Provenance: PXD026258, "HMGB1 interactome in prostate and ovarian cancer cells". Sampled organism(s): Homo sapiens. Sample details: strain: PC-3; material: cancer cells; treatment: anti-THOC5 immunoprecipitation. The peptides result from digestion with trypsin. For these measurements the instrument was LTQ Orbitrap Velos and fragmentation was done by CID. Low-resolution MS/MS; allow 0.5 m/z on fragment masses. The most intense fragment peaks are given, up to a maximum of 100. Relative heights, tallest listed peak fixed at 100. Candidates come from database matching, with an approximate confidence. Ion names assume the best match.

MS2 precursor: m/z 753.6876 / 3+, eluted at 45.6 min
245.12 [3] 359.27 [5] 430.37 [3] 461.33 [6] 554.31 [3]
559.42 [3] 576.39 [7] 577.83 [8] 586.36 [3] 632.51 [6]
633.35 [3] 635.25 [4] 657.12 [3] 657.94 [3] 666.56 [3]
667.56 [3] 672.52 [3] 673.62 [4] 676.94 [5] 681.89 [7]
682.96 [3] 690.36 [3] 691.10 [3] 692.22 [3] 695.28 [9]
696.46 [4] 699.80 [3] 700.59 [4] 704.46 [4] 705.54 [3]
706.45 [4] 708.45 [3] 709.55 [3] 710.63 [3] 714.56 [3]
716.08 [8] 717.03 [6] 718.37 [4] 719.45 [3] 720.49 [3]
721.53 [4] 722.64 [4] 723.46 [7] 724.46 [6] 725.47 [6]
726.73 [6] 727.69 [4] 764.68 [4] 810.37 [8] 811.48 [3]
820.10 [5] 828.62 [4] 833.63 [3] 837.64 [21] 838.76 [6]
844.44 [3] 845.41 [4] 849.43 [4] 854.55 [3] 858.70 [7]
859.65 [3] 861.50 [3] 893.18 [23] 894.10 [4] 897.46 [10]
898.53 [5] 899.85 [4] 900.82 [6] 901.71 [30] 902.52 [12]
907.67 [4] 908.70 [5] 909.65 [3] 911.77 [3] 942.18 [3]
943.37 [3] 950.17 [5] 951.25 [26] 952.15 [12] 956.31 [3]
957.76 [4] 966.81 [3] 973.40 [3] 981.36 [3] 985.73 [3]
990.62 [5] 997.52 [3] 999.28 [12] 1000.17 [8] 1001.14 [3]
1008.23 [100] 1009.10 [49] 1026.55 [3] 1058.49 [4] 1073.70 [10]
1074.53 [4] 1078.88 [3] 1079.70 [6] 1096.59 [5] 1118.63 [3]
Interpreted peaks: 461.33 y4 | 576.39 y5 +D | 723.46 y6 +F | 810.37 y7 +S | 897.46 y8 +S | 1026.55 y9 +E | 577.83 y10(2+) +K | 837.64 y14(2+) | 901.71 y15(2+) +Q | 951.25 y16(2+) +V | 1008.23 y17(2+) +N | 1073.70 y18(2+) +M | 245.12 b2 +LM | 359.27 b3 +N | 586.36 b5 +VQ | 861.50 b7 +FQ | 990.62 b8 +E | 999.28 y17-H2O(2+) | 811.48 y7 M+1 | 898.53 y8 M+1
Peptide candidates:
1. LMNVQFQEDKESSFDVSQK (firm, 99%)
Modified residues: none | Matched intensity: 41% | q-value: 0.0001 | From protein: Centriolar and ciliogenesis-associated protein HYLS1 (HYLS1, Q96M11) | Residues: 135-153 | Residues whose order the peaks leave open: F6-Q7, V16-K19